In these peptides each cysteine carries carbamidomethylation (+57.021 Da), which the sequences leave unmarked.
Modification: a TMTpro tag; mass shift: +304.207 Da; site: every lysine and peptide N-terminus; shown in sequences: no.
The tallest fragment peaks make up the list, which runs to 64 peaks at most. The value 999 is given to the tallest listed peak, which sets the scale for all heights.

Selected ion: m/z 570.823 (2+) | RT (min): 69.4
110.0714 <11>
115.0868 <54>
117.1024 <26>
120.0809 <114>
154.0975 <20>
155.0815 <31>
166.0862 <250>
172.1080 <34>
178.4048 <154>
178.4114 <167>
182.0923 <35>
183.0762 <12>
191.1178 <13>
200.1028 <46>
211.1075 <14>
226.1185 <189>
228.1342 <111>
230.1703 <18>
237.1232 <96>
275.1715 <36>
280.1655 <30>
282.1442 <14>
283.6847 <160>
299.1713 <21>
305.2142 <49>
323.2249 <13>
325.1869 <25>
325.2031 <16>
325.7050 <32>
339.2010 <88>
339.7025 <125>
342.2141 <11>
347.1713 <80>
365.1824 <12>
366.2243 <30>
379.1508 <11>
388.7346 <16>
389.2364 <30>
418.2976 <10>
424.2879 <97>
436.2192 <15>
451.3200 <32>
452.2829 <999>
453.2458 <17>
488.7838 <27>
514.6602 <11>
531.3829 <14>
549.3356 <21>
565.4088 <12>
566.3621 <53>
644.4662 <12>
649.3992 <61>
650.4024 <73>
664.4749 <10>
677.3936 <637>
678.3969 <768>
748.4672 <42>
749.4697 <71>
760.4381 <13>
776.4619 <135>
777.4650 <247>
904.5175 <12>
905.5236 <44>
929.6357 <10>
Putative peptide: FPQVQAF
Estimated confidence: 99%
Competing matches: none close
PTMs: only the fixed ones
Calculated monoisotopic mass: 1139.6300 Da
Share of listed intensity explained: 54%
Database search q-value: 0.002
Protein: Selenoprotein F (SELENOF, O60613)
Location: 101-107
Species: Homo sapiens
Peptide ends: one end was not made by the enzyme
Fragment annotation: 452.2829 is b1, 677.3936 is b3, 166.0862 is y1, 226.1185 is int PQ, 776.4619 is b4, 120.0809 is imm. F, 228.1342 is int QV, 424.2879 is a1, 237.1232 is y2, 347.1713 is y3-H2O, 649.3992 is a3, 305.2142 is tag ion, 200.1028 is int QA, 748.4672 is a4, 172.1080 is int QA-CO, 325.1869 is int PQV, 549.3356 is b2, 299.1713 is int VQA, 453.2458 is int PQVQ, 904.5175 is b5, 365.1824 is y3

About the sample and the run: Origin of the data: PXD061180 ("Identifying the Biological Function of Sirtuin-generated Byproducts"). Sample from Homo sapiens. The sample: strain: HCT116; material: cell lysate; extract: soluble fraction after 48-58 °C heat gradient; multiplexed treatments: water control, O-acetyl-ADP-ribose, ADP-ribose, nicotinamide, NAD, AMP (1 mM each). enzyme=trypsin. Note that the data were acquired on Orbitrap Fusion Lumos with HCD fragmentation.